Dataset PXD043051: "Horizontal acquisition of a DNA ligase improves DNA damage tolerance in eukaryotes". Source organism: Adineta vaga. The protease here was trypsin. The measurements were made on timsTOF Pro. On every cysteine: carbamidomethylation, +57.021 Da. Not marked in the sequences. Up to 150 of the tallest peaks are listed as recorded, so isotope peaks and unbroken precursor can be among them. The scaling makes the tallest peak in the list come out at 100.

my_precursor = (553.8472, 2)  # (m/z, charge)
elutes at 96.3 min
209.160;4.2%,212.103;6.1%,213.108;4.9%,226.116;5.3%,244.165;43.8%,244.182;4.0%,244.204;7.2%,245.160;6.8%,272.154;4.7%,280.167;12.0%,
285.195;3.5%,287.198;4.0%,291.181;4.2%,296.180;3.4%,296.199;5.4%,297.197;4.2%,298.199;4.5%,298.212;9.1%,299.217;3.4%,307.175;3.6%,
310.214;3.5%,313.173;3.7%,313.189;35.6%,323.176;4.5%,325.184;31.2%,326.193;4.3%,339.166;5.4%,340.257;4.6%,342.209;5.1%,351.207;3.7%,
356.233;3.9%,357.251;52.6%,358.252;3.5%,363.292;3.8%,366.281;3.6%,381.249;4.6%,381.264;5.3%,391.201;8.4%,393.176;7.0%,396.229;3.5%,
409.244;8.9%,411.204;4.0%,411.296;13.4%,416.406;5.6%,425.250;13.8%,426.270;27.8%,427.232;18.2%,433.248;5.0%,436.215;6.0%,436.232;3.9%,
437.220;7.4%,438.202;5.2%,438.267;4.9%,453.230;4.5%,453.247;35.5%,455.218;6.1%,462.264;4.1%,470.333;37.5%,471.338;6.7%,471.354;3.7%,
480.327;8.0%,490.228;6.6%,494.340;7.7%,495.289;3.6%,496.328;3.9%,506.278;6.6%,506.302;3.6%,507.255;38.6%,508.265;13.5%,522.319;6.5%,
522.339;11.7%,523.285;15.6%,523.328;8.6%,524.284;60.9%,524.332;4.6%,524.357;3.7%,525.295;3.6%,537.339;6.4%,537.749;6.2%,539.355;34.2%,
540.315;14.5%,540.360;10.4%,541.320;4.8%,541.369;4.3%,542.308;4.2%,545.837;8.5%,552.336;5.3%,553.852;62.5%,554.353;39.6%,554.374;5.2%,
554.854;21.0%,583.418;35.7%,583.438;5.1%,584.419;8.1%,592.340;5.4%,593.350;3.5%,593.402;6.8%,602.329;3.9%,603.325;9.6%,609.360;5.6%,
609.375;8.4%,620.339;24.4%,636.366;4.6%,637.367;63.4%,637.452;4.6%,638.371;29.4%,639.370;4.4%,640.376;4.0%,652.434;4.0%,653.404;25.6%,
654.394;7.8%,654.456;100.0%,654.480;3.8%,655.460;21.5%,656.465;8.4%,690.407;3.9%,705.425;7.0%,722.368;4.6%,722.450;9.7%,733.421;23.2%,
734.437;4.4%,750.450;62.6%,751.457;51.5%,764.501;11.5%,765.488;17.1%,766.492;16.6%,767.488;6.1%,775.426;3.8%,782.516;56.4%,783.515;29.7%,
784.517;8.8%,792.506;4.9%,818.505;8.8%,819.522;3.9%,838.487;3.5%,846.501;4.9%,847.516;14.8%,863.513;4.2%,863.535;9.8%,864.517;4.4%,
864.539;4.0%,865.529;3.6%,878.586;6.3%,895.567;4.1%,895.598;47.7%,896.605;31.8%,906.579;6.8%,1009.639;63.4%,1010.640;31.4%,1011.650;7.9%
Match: PNIQAILLPK
ID confidence: high
Share of listed intensity explained: 69%
Bonds covered: 8 of 9
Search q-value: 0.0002
Observed mass: 1105.680 Da
Termini: one end was not made by the enzyme
Stretches of unproven order: P9-K10
Identified fragments: 212.103 (b2) | 244.165 (y2) | 298.212 (AIL internal) | 299.217 (AIL internal isotope) | 307.175 (b3-H2O) | 313.189 (IQA internal) | 325.184 (b3) | 340.257 (ILL internal) | 357.251 (y3) | 358.252 (y3 isotope) | 411.296 (AILL internal) | 425.250 (a4) | 426.270 (IQAI internal) | 427.232 (NIQA internal) | 436.215 (b4-NH3) | 453.247 (b4) | 470.333 (y4) | 471.338 (y4 isotope) | 506.278 (b5-H2O) | 507.255 (b5-NH3) | 524.284 (b5) | 553.852 (prec 2+) | 554.353 (prec 2+ isotope) | 554.854 (prec 2+ 2nd isotope) | 583.418 (y5) | 584.419 (y5 isotope) | 609.375 (a6) | 620.339 (b6-NH3) | 637.367 (b6) | 638.371 (b6 isotope) | 639.370 (b6 2nd isotope) | 654.456 (y6) | 655.460 (y6 isotope) | 656.465 (y6 2nd isotope) | 733.421 (b7-NH3) | 750.450 (b7) | 751.457 (b7 isotope) | 765.488 (y7-NH3) | 766.492 (y7-NH3 isotope) | 767.488 (y7-NH3 2nd isotope) | 782.516 (y7) | 783.515 (y7 isotope) | 784.517 (y7 2nd isotope) | 846.501 (b8-NH3) | 863.535 (b8) | 864.539 (b8 isotope) | 895.598 (y8) | 896.605 (y8 isotope) | 1009.639 (y9) | 1010.640 (y9 isotope) | 1011.650 (y9 2nd isotope)